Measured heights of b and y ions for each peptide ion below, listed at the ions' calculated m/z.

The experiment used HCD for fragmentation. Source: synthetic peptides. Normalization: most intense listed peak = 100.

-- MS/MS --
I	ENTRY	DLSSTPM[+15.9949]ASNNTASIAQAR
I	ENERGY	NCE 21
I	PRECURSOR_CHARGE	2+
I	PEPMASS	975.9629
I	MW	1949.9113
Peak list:
175.12 <4> (y1)
229.12 <2> (b2)
246.16 <7> (y2)
316.15 <3> (b3)
374.21 <9> (y3)
445.25 <20> (y4)
504.23 <8> (b5)
558.34 <4> (y5)
645.37 <10> (y6)
716.40 <4> (y7)
724.35 <100> (y14²⁺)
748.32 <2> (b7)
774.88 <18> (y15²⁺)
817.45 <4> (y8)
818.39 <11> (y16²⁺)
819.36 <4> (b8)
861.91 <16> (y17²⁺)
906.39 <3> (b9)
918.45 <1> (y18²⁺)
931.50 <5> (y9)
1020.43 <1> (b10)
1045.54 <6> (y10)
1132.57 <9> (y11)
1134.47 <1> (b11)
1203.61 <6> (y12)
1235.52 <2> (b12)
1306.56 <3> (b13)
1350.64 <1> (y13)
1393.59 <1> (b14)
1447.70 <34> (y14)
1506.67 <3> (b15)
1548.74 <2> (y15)
1577.71 <2> (b16)
1705.77 <2> (b17)
1776.81 <1> (b18)

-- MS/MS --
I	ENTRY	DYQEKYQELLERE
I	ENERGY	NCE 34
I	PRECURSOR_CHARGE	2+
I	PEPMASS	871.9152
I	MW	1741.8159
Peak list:
148.06 <4> (y1)
279.10 <53> (b2)
304.16 <42> (y2)
407.16 <46> (b3)
433.20 <25> (y3)
536.20 <22> (b4)
546.29 <36> (y4)
604.32 <23> (y9²⁺)
659.37 <45> (y5)
664.29 <3> (b5)
668.84 <7> (y10²⁺)
732.87 <8> (y11²⁺)
788.41 <39> (y6)
798.39 <4> (b12²⁺)
814.40 <13> (y12²⁺)
827.36 <13> (b6)
916.47 <66> (y7)
955.42 <3> (b7)
1079.54 <100> (y8)
1084.46 <3> (b8)
1207.63 <40> (y9)
1336.67 <24> (y10)
1464.73 <3> (y11)

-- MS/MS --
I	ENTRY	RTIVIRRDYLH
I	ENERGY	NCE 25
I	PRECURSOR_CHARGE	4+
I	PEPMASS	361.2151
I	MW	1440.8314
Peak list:
156.08 <83> (y1)
337.55 <100> (b8³⁺)
371.24 <33> (b3)
391.90 <33> (b9³⁺)
429.59 <33> (b10³⁺)

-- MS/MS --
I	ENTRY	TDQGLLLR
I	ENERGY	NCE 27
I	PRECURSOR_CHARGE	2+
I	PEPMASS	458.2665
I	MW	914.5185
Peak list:
175.12 <15> (y1)
217.08 <40> (b2)
288.20 <24> (y2)
345.14 <7> (b3)
350.23 <10> (y6²⁺)
401.29 <37> (y3)
402.16 <4> (b4)
407.74 <3> (y7²⁺)
514.37 <15> (y4)
515.25 <2> (b5)
571.39 <100> (y5)
699.45 <75> (y6)
814.48 <16> (y7)

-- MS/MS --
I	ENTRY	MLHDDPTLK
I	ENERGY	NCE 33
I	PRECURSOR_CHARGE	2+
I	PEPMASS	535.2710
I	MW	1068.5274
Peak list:
147.11 <52> (y1)
245.13 <5> (b2)
260.20 <27> (y2)
355.15 <1> (b6²⁺)
361.24 <5> (y3)
382.19 <23> (b3)
413.21 <100> (y7²⁺)
458.30 <91> (y4)
469.75 <20> (y8²⁺)
497.22 <8> (b4)
573.32 <12> (y5)
612.24 <41> (b5)
688.35 <28> (y6)
709.30 <3> (b6)
825.41 <37> (y7)
938.49 <7> (y8)

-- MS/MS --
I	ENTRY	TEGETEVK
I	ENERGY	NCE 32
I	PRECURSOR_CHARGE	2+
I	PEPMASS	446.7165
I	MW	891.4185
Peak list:
147.11 <35> (y1)
231.10 <37> (b2)
246.18 <34> (y2)
288.12 <14> (b3)
375.22 <4> (y3)
417.16 <12> (b4)
476.27 <17> (y4)
662.34 <100> (y6)
791.38 <19> (y7)

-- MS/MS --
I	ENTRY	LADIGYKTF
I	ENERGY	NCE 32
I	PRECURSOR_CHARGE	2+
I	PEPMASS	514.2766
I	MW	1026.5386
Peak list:
166.09 <65> (y1)
185.13 <66> (b2)
267.13 <11> (y2)
300.16 <100> (b3)
395.23 <45> (y3)
413.24 <4> (b4)
422.22 <2> (y7²⁺)
470.26 <2> (b5)
558.29 <16> (y4)
615.31 <56> (y5)
633.32 <3> (b6)
728.40 <23> (y6)
843.42 <55> (y7)
914.46 <29> (y8)

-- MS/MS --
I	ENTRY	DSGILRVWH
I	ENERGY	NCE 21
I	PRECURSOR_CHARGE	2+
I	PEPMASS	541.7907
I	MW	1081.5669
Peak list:
156.08 <100> (y1)
203.07 <7> (b2)
260.09 <6> (b3)
342.16 <21> (y2)
373.17 <20> (b4)
412.25 <5> (y6²⁺)
440.76 <30> (y7²⁺)
441.22 <6> (y3)
484.28 <84> (y8²⁺)
486.26 <4> (b5)
597.33 <15> (y4)
642.36 <8> (b6)
710.41 <46> (y5)
741.43 <25> (b7)
823.49 <3> (y6)
880.52 <12> (y7)
927.50 <97> (b8)

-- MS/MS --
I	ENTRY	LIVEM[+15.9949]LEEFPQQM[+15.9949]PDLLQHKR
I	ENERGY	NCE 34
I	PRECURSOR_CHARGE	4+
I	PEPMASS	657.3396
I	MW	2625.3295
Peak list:
175.12 <37> (y1)
220.64 <4> (y3²⁺)
227.18 <42> (b2)
284.67 <2> (y4²⁺)
303.21 <18> (y2)
326.24 <8> (b3)
336.20 <1> (y8³⁺)
341.21 <4> (y5²⁺)
397.75 <20> (y6²⁺)
440.27 <36> (y3)
455.29 <12> (b4)
470.58 <2> (y11³⁺)
502.93 <54> (y12³⁺)
503.79 <39> (y8²⁺)
551.96 <4> (y13³⁺)
568.33 <49> (y4)
577.31 <14> (y9²⁺)
602.32 <35> (b5)
641.34 <17> (y10²⁺)
681.42 <28> (y5)
705.37 <14> (y11²⁺)
715.41 <18> (b6)
753.90 <100> (y12²⁺)
794.50 <30> (y6)
827.43 <14> (y13²⁺)
844.45 <18> (b7)
891.95 <3> (y14²⁺)
909.53 <13> (y7)
956.47 <3> (y15²⁺)
973.49 <15> (b8)
1006.58 <87> (y8)
1013.01 <2> (y16²⁺)
1120.56 <4> (b9)
1153.61 <11> (y9)
1281.67 <9> (y10)
1506.78 <2> (y12)

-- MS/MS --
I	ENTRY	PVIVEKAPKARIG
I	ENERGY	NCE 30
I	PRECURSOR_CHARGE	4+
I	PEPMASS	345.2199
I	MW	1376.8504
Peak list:
189.12 <5> (y2)
197.13 <95> (b2)
208.63 <2> (y4²⁺)
272.68 <2> (y5²⁺)
280.85 <2> (y8³⁺)
310.21 <61> (b3)
321.21 <50> (y6²⁺)
345.22 <49> (y3)
356.73 <27> (y7²⁺)
369.23 <6> (b7²⁺)
394.58 <2> (y11³⁺)
409.28 <11> (b4)
416.26 <100> (y4)
420.77 <26> (y8²⁺)
427.61 <2> (y12³⁺)
485.30 <24> (y9²⁺)
517.32 <5> (b10²⁺)
534.83 <38> (y10²⁺)
538.32 <3> (b5)
544.36 <26> (y5)
591.37 <13> (y11²⁺)
641.41 <98> (y6)
712.45 <38> (y7)
840.54 <8> (y8)
969.58 <3> (y9)

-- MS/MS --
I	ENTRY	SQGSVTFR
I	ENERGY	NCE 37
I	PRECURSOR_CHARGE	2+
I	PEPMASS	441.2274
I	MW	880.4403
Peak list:
175.12 <29> (y1)
216.10 <24> (b2)
273.12 <4> (b3)
322.19 <11> (y2)
423.24 <29> (y3)
522.30 <14> (y4)
609.34 <16> (y5)
666.36 <100> (y6)

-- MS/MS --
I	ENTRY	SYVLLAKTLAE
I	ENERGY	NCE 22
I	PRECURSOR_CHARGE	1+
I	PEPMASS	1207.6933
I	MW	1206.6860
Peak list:
350.17 <4> (b3)
463.26 <13> (b4)
561.32 <21> (y5)
576.34 <24> (b5)
632.36 <17> (y6)
647.38 <42> (b6)
745.45 <6> (y7)
775.47 <14> (b7)
858.53 <16> (y8)
876.52 <48> (b8)
957.60 <2> (y9)
989.60 <83> (b9)
1060.64 <100> (b10)

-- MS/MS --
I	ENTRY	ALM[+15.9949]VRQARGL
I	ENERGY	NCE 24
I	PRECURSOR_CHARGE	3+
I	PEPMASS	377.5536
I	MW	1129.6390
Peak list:
185.13 <6> (b2)
350.71 <3> (y6²⁺)
400.25 <14> (y7²⁺)
473.77 <100> (y8²⁺)
530.31 <39> (y9²⁺)
544.32 <1> (y5)

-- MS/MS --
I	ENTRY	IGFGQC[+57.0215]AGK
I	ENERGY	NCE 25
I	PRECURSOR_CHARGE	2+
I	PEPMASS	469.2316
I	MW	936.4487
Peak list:
147.11 <2> (y1)
171.11 <32> (b2)
204.13 <8> (y2)
275.17 <4> (y3)
318.18 <6> (b3)
375.20 <2> (b4)
384.18 <64> (y7²⁺)
412.69 <9> (y8²⁺)
435.20 <10> (y4)
503.26 <1> (b5)
563.26 <8> (y5)
620.28 <53> (y6)
734.33 <1> (b7)
767.35 <43> (y7)
824.37 <100> (y8)